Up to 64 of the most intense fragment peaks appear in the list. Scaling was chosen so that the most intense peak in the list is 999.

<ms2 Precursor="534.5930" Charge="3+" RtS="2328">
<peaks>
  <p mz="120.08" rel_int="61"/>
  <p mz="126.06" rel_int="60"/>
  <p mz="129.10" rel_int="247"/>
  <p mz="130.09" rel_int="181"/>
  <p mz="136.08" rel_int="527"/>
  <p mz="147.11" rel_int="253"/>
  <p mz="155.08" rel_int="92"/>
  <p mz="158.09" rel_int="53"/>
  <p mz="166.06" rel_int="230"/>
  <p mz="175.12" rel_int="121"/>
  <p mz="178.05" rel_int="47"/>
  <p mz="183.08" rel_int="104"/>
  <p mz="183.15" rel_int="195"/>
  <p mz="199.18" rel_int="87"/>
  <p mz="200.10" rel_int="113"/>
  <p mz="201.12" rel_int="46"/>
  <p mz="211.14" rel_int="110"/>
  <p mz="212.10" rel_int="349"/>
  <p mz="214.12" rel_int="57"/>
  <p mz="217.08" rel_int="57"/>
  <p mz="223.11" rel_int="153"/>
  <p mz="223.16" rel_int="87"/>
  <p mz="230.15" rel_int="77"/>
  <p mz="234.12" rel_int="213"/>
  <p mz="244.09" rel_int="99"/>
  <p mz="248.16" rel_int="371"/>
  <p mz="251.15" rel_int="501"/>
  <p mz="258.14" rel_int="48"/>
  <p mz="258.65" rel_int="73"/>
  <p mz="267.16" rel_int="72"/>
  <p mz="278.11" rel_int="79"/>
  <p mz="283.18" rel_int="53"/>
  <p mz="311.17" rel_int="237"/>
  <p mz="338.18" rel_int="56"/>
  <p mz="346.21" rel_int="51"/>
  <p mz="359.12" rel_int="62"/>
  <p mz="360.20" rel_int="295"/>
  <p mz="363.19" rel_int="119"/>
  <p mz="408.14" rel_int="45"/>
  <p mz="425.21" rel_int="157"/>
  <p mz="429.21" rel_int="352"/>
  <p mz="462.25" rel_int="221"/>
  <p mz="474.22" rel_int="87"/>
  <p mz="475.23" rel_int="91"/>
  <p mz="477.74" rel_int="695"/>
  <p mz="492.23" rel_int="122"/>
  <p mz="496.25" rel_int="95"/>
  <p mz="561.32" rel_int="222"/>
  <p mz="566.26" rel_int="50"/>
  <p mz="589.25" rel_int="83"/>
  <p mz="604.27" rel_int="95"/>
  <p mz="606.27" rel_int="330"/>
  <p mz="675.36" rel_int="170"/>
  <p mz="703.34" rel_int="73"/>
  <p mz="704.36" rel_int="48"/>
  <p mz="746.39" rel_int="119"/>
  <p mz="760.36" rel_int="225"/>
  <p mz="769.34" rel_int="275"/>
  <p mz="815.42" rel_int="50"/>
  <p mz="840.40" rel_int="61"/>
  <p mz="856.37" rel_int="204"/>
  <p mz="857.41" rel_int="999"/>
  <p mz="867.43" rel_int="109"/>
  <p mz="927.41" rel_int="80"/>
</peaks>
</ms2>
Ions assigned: y1-H2O 129.10; y1-NH3 130.09; immonium Y 136.08; y1 147.11; a2 223.16; y2-H2O 230.15; y2 248.16; b2 251.15; internal-PNV 311.17; b6^2 338.18; internal-NED 359.12; y3 363.19; internal-PNVN 425.21; b4 462.25; y4-H2O 474.22; y4 492.23; internal-PNVNA 496.25; b5 561.32; y5-NH3 589.25; y5 606.27; b6 675.36; y6 769.34; b8-H2O 815.42; y7 856.37; y8 927.41
Peptide: IHPNVNASYNEDTK - 99%
Calculated mass: 1600.7481 Da | Intensity explained: 45% | Neutral mass: 1600.757 Da

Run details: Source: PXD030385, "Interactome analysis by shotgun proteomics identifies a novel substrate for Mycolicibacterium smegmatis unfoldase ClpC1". Source organism: Mycolicibacterium smegmatis MC2 155. Sample conditions: strain: MC2155; treatment: anti-FLAG co-immunoprecipitation. Enzyme: trypsin. Acquisition instrument: Q Exactive.